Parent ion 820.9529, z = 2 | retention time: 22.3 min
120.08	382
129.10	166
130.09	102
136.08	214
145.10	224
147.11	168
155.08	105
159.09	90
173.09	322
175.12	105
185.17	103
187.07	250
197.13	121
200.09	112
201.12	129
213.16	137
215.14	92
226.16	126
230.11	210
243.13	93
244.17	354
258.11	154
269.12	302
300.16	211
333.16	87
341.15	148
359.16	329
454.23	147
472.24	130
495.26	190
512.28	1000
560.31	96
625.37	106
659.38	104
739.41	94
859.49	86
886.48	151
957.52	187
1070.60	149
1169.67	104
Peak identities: 147.11 -> y(1), 244.17 -> y(2), 512.28 -> y(5), 625.37 -> y(6), 739.41 -> y(7), 886.48 -> y(8), 957.52 -> y(9), 1070.60 -> y(10), 1169.67 -> y(11), 173.09 -> b(2), 230.11 -> b(3), 359.16 -> b(4), 472.24 -> b(5), 129.10 -> y(1)-H2O, 130.09 -> y(1)-NH3, 226.16 -> y(2)-H2O, 495.26 -> y(5)-NH3, 155.08 -> b(2)-H2O, 341.15 -> b(4)-H2O, 454.23 -> b(5)-H2O, 145.10 -> a(2), 185.17 -> internal IV-CO, 187.07 -> internal GE, 213.16 -> internal IV, 215.14 -> internal EI-CO, 243.13 -> internal EI, 258.11 -> internal AGE, 269.12 -> internal PGN, 300.16 -> internal GEI, 333.16 -> internal AFN, 120.08 -> imm F
Call: TAGEIVLAFNLPGNPK
Probability: 99%
Mods: none
Molecular formula: C75H121N19O22
Matched intensity: 86%
Backbone bonds with an ion: 12 of 15
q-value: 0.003
Precursor neutral mass: 1639.891 Da
Specificity: one end was not made by the enzyme

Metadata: enzyme=trypsin. Fragmentation was carried out by HCD, with Q Exactive as the instrument.